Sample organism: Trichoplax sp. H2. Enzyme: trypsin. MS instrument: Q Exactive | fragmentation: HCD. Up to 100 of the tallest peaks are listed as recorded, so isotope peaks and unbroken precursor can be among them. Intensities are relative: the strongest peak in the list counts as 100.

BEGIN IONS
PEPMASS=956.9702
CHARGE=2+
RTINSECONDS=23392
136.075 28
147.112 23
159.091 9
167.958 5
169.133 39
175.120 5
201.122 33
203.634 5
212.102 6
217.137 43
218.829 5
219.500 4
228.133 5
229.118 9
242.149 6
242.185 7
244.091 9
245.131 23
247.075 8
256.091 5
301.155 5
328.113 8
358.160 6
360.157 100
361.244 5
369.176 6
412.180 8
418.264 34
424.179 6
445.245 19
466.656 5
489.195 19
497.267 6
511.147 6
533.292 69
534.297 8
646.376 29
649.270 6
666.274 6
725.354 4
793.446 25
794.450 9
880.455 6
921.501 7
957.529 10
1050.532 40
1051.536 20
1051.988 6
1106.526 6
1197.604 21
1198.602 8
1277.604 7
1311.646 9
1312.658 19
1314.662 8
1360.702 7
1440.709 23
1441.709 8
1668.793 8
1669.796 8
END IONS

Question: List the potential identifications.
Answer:
- IMDIENFEQFLN[Deamidated]GTIK (confident, 99%)

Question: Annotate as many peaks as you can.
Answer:
m/z 360.16: b3
m/z 533.29: y5
m/z 217.14: a2
m/z 1050.53: y9
m/z 418.26: y4
m/z 201.12: int DI-CO
m/z 646.38: y6
m/z 793.45: y7
m/z 1440.71: y12
m/z 147.11: y1
m/z 245.13: b2
m/z 1197.60: y10
m/z 1051.54: y9 iso1
m/z 489.20: int MDIE
m/z 229.12: int DI
m/z 794.45: y7 iso1
m/z 1311.65: y11
m/z 244.09: int EN
m/z 1198.60: y10 iso1
m/z 534.30: y5 iso1
m/z 247.08: int MD
m/z 1441.71: y12 iso1
m/z 1669.80: y14 iso1
m/z 1668.79: y14
m/z 921.50: y8
m/z 242.19: y2-H2O
m/z 358.16: int DIE
m/z 361.24: y3

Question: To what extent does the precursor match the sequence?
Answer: A theoretical m/z of 956.9717 puts the error at -1.6 ppm.

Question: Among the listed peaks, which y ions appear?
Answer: y1, y3, y4, y5, y6, y7, y8, y9, y10, y11, y12 and y14.

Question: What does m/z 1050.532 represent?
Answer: The annotation at m/z 1050.532 is y9, which stands for the last 9 residues (EQFLNGTIK), charge 1+.